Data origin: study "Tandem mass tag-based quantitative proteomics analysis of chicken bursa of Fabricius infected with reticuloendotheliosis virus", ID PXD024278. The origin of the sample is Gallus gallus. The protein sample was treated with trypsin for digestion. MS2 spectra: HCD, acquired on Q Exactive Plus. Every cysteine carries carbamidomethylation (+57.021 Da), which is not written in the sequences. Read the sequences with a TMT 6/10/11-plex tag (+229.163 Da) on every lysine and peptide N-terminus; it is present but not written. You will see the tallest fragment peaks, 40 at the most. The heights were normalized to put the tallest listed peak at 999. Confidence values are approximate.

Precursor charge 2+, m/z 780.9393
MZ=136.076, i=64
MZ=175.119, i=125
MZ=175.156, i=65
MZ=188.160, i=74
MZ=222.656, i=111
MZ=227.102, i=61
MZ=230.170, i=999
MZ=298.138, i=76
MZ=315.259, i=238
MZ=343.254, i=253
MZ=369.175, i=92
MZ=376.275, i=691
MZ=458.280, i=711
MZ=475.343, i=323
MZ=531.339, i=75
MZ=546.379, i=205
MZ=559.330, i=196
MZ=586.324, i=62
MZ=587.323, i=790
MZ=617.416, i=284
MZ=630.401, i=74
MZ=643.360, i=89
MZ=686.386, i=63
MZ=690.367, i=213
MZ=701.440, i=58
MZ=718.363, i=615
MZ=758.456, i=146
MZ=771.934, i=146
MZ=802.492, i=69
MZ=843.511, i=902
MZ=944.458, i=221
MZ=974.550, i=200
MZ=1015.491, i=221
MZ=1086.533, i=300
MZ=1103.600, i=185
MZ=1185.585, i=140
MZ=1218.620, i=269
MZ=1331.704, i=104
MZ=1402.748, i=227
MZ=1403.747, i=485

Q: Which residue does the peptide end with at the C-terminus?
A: Lysine [K].

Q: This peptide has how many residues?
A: The peptide is 10 residues long.

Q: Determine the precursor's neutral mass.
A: Applying (m/z − 1.00728) × 2 yields 1559.864 Da.

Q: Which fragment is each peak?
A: 376.275 (y1+ +K); 475.343 (y2+ +V); 546.379 (y3+ +A); 617.416 (y4+ +A); 843.511 (y6+ +PE); 974.550 (y7+ +M); 1103.600 (y8+ +E); 1218.620 (y9+ +D); 343.254 (b1+ +I); 458.280 (b2+ +D); 587.323 (b3+ +E); 718.363 (b4+ +M); 944.458 (b6+ +PE); 1015.491 (b7+ +A); 1086.533 (b8+ +A); 315.259 (a1+); 559.330 (a3+); 690.367 (a4+); 771.934 (precursor-H2O++); 227.102 (int(PE)); 298.138 (int(PEA)); 369.175 (int(PEAA)); 230.170 (cleaved tag)

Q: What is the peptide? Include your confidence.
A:
1. IDEMPEAAVK: confident, 99%

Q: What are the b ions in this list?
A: b1, b2, b3, b4, b6, b7 and b8.

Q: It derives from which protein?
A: Heparin binding growth factor (HDGF, A0A8V1AE27), residues 138 to 147.

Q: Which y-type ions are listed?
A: y1, y2, y3, y4, y6, y7, y8 and y9.

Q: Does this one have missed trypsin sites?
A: No site was missed.